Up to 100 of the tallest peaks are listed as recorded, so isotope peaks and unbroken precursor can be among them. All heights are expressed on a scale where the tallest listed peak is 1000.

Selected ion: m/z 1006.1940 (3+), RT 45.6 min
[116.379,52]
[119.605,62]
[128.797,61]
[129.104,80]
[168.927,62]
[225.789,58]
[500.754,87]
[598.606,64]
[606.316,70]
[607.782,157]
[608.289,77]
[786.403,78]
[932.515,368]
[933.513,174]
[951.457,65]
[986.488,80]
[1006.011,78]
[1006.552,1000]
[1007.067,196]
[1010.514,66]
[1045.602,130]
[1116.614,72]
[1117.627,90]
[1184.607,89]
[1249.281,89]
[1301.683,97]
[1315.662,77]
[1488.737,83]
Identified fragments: y8 (932.515), y9 (1045.602), y10 (1116.614), b11 (1184.607), b12 (1315.662), b19 2+ (986.488), y1-H2O (129.104), y8 isotope (933.513)
Proposed sequence: AIPGVRAENFEMTLGEGQALPAFEELVK
Chance of being right: 60%
Measured neutral mass: 3015.560 Da

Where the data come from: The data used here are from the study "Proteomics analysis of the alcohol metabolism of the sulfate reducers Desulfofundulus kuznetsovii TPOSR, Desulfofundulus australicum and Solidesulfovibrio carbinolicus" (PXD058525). Recorded for this sample: material: cells; genotype: wild type; treatment: electron donor: methanol; dose: 20 mM; medium: sulfate basal medium with cobalt and vitamin B12; time: mid-exponential phase. Digestion of the proteins employed trypsin. Acquisition details: instrument Orbitrap Exploris 480, fragmentation HCD.